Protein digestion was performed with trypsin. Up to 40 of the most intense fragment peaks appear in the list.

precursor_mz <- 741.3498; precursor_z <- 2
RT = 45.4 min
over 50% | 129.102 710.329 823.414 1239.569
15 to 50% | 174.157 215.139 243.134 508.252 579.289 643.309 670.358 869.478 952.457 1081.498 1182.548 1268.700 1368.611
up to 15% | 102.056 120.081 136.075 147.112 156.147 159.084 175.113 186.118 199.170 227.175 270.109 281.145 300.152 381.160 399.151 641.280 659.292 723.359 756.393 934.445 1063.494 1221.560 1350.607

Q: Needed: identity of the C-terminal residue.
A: Arginine, i.e. R.

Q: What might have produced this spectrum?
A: IEGTEELMAGFER
Assignment confidence: 0.99

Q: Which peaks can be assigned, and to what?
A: 508.252 (y4), 579.289 (y5), 710.329 (y6), 823.414 (y7), 952.457 (y8), 1081.498 (y9), 1182.548 (y10), 1239.569 (y11), 1368.611 (y12), 243.134 (b2), 300.152 (b3), 659.292 (b6), 934.445 (y8-H2O), 1063.494 (y9-H2O), 1221.560 (y11-H2O), 1350.607 (y12-H2O), 641.280 (b6-H2O), 215.139 (a2), 102.056 (E immonium), 120.081 (F immonium)

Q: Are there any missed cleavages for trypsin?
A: The peptide contains none.